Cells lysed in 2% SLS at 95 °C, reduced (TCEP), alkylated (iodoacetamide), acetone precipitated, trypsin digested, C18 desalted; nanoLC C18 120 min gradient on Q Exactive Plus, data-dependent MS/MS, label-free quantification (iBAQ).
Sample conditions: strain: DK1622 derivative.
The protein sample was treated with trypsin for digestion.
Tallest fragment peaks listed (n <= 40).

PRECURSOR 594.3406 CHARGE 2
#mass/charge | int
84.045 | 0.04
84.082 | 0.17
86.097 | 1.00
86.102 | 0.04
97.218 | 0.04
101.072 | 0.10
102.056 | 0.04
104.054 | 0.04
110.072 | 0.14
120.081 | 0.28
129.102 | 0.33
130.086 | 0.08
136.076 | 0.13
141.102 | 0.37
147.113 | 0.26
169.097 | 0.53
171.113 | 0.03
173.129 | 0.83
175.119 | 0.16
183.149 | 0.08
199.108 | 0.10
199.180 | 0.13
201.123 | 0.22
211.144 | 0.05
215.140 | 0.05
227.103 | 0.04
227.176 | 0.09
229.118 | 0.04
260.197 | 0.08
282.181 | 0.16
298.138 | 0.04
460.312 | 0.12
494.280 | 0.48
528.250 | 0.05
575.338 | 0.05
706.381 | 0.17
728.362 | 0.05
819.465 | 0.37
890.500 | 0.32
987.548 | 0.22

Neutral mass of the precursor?
It is 1186.667 Da, since (m/z − 1.00728) × 2 gives that value.

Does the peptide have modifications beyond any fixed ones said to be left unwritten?
No modifications to list.

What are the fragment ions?
147.113	y1 +K
260.197	y2 +I
460.312	y4 +SL
575.338	y5 +D
706.381	y6 +M
819.465	y7 +L
890.500	y8 +A
987.548	y9 +P
494.280	y9++
201.123	b2 +TV
728.362	b7
129.102	y1-H2O
130.086	y1-NH3
173.129	a2
141.102	internal PA-CO
169.097	internal PA
199.180	internal LI-CO
227.176	internal LI
282.181	internal PAL
528.250	internal PALMD
84.082	Imm-K-NH3
86.097	Imm-L/I
104.054	Imm-M

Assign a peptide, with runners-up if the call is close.
1. TVPALMDSLIK - 0.99

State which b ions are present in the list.
b2 and b7.

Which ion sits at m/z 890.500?
Peak at m/z 890.500, assigned y8: the last 8 residues (ALMDSLIK), charge 1+.